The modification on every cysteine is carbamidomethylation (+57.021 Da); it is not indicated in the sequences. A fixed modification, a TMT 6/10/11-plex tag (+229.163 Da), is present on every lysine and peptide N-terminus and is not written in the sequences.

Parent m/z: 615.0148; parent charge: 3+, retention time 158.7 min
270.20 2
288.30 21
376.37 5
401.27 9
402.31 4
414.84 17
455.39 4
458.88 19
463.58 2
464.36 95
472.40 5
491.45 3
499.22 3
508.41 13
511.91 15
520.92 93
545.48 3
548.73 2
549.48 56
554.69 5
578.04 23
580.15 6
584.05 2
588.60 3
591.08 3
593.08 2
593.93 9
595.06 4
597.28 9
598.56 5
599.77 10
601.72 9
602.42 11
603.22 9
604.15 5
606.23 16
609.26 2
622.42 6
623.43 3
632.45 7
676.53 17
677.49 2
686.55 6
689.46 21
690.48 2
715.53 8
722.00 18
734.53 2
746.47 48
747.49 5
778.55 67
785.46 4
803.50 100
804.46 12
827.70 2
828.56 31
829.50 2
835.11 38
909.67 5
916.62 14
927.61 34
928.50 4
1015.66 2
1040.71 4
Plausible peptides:
  AVEEGIVLGGGCALLR | confident, 99%
Formula: C77[13C]4H140N21[15N]O24S
Precursor error: -0.6 ppm
Share of listed intensity explained: 84%
Bonds covered: 11 of 15
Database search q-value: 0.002
Protein match: 60 kDa heat shock protein, mitochondrial (HSPD1, P10809)
Taxon: Homo sapiens
Peptide ends: one end was not made by the enzyme
Labelled peaks: y2 at 288.30, y3 at 401.27, b6^2+ at 414.84, y4-NH3 at 455.39, y9^2+ at 458.88, b7^2+ at 464.36, y4 at 472.40, y10^2+ at 508.41, b8-H2O^2+ at 511.91, b8^2+ at 520.92, b9^2+ at 549.48, b10^2+ at 578.04, b11^2+ at 606.23, y5 at 632.45, b12^2+ at 686.55, y6 at 689.46, y6 M+1 at 690.48, b5 at 715.53, b13^2+ at 722.00, y7 at 746.47, y7 M+1 at 747.49, b14^2+ at 778.55, y8 at 803.50, y8 M+1 at 804.46, b6 at 828.56, b6 M+1 at 829.50, b15^2+ at 835.11, b7-H2O at 909.67, y9 at 916.62, b7 at 927.61, b7 M+1 at 928.50, y10 at 1015.66, b8 at 1040.71

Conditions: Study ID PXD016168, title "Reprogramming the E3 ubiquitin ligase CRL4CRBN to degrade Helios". Sample source (organism): Homo sapiens. The protease here was trypsin. Instrument: Orbitrap Fusion Lumos, CID. Fragment m/z values are accurate only to about 0.5.